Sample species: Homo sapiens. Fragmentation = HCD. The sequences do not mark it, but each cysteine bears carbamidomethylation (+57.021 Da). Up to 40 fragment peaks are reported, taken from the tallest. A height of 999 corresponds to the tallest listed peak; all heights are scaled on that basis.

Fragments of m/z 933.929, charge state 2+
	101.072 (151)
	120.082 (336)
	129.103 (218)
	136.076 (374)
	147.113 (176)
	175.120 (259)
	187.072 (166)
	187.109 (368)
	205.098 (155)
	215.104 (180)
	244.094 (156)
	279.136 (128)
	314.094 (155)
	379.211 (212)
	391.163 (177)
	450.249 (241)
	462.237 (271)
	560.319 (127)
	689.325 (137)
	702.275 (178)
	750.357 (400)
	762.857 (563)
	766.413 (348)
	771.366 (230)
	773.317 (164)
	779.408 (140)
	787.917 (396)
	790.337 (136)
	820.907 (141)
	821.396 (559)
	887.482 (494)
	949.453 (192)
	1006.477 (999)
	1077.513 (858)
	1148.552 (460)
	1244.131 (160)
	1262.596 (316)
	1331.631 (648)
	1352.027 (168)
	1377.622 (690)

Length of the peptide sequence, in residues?
19 residues in total.

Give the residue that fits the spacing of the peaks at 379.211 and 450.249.
Here the gap is 71.038, a match for alanine (A) with its residue mass of 71.037.

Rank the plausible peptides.
FGQ(deam)GVDNAAGQAGNEAGRF
Confidence: 99%

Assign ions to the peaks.
y10 (1006.477), y11 (1077.513), y14 (1377.622), y8 (821.396), y12 (1148.552), y7 (750.357), int. VD-CO (187.109), imm. F (120.082), y13 (1262.596), y4 (450.249), y3 (379.211), y9 (949.453), int. VD (215.104), b7-NH3 (702.275), b4 (391.163), int. GQ(deam) (187.072), b8-NH3 (773.317), int. NE (244.094), b2 (205.098), imm. Q (101.072), b8 (790.337)